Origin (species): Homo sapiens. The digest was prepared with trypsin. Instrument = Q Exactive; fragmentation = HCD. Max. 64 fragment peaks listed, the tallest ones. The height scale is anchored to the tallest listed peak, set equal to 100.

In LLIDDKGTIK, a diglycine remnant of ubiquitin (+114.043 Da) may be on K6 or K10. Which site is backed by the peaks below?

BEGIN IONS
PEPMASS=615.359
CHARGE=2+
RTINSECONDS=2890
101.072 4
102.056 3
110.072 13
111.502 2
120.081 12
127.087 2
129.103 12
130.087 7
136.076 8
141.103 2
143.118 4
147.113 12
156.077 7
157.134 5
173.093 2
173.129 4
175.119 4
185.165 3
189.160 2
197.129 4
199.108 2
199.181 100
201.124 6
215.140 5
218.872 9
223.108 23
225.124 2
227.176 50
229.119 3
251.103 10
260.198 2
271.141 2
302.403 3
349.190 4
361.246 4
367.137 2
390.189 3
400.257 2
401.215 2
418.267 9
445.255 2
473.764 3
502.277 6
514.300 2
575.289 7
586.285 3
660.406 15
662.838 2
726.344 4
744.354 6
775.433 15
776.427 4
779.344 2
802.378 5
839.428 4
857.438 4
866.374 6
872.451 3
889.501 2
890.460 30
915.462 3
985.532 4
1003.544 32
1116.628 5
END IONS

Ion evidence (y1 at 147.113, y3 at 361.246 and y4 at 418.267) fits K6, not K10. Answer: K6 (LLIDDK[GG]GTIK).

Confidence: confident
Annotation: y1-H2O 129.103; y1-NH3 130.087; y1 147.113; internal-TI-H2O 197.129; a2 199.181; internal-ID-CO 201.124; internal-TI 215.140; b2 227.176; internal-ID 229.119; y2 260.198; y3 361.246; y4-H2O 400.257; internal-K[GG]GT 401.215; y4 418.267; y8++ 502.277; internal-K[GG]GTI 514.300; internal-IDDK[GG] 586.285; y5 660.406; y6 775.433; y7-H2O 872.451; y7 890.460; y8-H2O 985.532; y8 1003.544; y9 1116.628